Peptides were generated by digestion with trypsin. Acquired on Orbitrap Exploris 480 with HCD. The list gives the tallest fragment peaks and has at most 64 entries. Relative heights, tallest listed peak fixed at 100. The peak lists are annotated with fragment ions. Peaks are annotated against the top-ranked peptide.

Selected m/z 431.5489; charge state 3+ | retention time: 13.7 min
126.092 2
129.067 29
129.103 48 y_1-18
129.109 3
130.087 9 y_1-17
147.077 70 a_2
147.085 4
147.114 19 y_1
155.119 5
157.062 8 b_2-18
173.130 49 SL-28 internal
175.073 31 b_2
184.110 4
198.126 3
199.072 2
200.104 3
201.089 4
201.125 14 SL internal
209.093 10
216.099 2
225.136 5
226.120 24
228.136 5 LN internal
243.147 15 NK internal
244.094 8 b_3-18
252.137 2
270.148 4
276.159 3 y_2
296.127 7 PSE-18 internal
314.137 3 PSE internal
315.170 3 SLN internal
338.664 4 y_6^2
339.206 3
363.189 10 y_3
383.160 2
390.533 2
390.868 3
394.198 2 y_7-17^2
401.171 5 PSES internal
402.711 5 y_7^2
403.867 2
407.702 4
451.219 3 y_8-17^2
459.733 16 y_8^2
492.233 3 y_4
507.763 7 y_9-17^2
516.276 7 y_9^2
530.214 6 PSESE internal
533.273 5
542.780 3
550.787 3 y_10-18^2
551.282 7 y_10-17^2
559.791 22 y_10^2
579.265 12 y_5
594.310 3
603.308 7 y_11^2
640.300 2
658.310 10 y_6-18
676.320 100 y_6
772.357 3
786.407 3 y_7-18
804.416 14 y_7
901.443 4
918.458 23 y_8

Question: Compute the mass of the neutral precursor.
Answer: The expression (m/z − 1.00728) × 3 evaluates to 1291.625 Da.

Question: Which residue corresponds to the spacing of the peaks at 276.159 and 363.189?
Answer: With a residue mass of 87.032, serine (S) matches the gap of 87.030.

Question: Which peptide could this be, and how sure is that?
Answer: SSSLNKPSESEK (prob. 99%)

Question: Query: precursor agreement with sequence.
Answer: The error is -0.5 ppm relative to the theoretical m/z of 431.5491.

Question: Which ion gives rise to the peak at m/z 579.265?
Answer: m/z 579.265: y_5, the last 5 residues (SESEK), charge 1+.